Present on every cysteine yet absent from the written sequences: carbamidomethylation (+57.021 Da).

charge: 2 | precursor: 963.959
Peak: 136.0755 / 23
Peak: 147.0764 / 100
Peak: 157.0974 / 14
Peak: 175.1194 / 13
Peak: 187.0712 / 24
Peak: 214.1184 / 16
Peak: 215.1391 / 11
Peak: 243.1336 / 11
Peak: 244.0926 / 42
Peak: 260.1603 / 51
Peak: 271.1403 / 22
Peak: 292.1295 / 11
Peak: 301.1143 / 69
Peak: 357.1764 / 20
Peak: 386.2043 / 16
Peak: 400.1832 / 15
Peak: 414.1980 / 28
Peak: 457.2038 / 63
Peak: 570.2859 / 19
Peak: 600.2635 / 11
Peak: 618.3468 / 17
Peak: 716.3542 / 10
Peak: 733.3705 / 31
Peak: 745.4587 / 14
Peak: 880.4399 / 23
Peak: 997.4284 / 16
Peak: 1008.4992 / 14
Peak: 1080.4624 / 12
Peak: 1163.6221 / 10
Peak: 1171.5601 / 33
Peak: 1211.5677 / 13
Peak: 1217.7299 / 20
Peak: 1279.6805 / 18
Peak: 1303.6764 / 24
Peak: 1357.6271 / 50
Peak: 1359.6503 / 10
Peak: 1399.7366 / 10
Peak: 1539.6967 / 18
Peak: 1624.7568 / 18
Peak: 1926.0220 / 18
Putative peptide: (carb)-LGGEGLGEYQFDKETLQ
How sure: probable
PTMs: carbamylation on the N-terminus | Elemental formula: C84H127N21O31 | Calculated mass: 1925.9007 Da | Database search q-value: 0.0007 | Protein: Ferritin (NEMVEDRAFT_v1g123261, A7SM22) | Protein positions: 146-162 | Organism: Nematostella vectensis | Neutral mass: 1925.903 Da | Order not fixed by the main ion series: G7-E8, K13-T15
Peak identities:
Peak: 136.0755 / 23 <Y immonium>
Peak: 147.0764 / 100 <y1>
Peak: 157.0974 / 14 <b1>
Peak: 175.1194 / 13 <unknown>
Peak: 187.0712 / 24 <GE internal>
Peak: 214.1184 / 16 <b2>
Peak: 215.1391 / 11 <TL internal>
Peak: 243.1336 / 11 <y2-NH3>
Peak: 244.0926 / 42 <GGE internal>
Peak: 260.1603 / 51 <y2>
Peak: 271.1403 / 22 <b3>
Peak: 292.1295 / 11 <YQ internal>
Peak: 301.1143 / 69 <GGEG internal>
Peak: 357.1764 / 20 <GEGL internal>
Peak: 386.2043 / 16 <unknown>
Peak: 400.1832 / 15 <b4>
Peak: 414.1980 / 28 <unknown>
Peak: 457.2038 / 63 <b5>
Peak: 570.2859 / 19 <b6>
Peak: 600.2635 / 11 <unknown>
Peak: 618.3468 / 17 <y5>
Peak: 716.3542 / 10 <unknown>
Peak: 733.3705 / 31 <y6>
Peak: 745.4587 / 14 <unknown>
Peak: 880.4399 / 23 <y7>
Peak: 997.4284 / 16 <unknown>
Peak: 1008.4992 / 14 <y8>
Peak: 1080.4624 / 12 <unknown>
Peak: 1163.6221 / 10 <unknown>
Peak: 1171.5601 / 33 <y9>
Peak: 1211.5677 / 13 <unknown>
Peak: 1217.7299 / 20 <unknown>
Peak: 1279.6805 / 18 <unknown>
Peak: 1303.6764 / 24 <unknown>
Peak: 1357.6271 / 50 <y11>
Peak: 1359.6503 / 10 <unknown>
Peak: 1399.7366 / 10 <unknown>
Peak: 1539.6967 / 18 <unknown>
Peak: 1624.7568 / 18 <unknown>
Peak: 1926.0220 / 18 <unknown>

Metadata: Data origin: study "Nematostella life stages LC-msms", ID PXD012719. The analysed material came from Nematostella vectensis. Proteolysis was carried out with trypsin. Instrument: Q Exactive. Note that fragments of known charge are reported as if singly charged.